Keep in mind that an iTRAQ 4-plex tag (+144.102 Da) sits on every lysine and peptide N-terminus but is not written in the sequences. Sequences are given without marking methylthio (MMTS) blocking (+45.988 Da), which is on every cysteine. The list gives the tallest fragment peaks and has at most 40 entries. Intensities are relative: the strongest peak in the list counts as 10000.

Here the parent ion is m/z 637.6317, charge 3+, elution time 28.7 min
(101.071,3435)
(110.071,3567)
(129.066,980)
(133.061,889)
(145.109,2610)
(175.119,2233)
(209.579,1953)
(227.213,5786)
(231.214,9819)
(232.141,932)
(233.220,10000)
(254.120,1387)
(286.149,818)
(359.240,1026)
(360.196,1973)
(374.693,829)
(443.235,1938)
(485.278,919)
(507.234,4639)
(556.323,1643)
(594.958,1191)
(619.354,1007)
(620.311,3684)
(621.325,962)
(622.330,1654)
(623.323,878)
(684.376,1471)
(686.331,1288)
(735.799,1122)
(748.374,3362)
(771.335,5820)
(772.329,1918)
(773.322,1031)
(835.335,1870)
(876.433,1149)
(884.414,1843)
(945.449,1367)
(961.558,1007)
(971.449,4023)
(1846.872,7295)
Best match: SQM(+15.99)LQQSICHVM(+15.99)QR (prob. 0.99)
Calculated monoisotopic mass: 1909.8753 Da
Precursor error: -1.0 ppm
Intensity explained: 48%
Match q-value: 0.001
Explained peaks:
771.335 → y6-CH4SO
507.234 → b3
971.449 → y8-CH4SO
620.311 → b4
110.071 → H immonium
101.071 → Q immonium
748.374 → b5
145.109 → intact tag
175.119 → y1
360.196 → b2
443.235 → b3-CH4SO
835.335 → y6
884.414 → y7-CH4SO
684.376 → b5-CH4SO
945.449 → b7-H2O
686.331 → y5
876.433 → b6
232.141 → b1
485.278 → y4-CH4SO
286.149 → y2-NH3

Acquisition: The study's record names Triticum aestivum and Triticum turgidum subsp. durum. Conditions of this sample: material: wholemeal flour (grain); extract: total extractable protein (50% 1-propanol, Tris-HCl, DTT), tryptic peptides; itraq mix: control cultivar (114, 116) and ATI-silenced line (115, 117). The proteins underwent trypsin digestion. Instrument of acquisition: Q Exactive HF.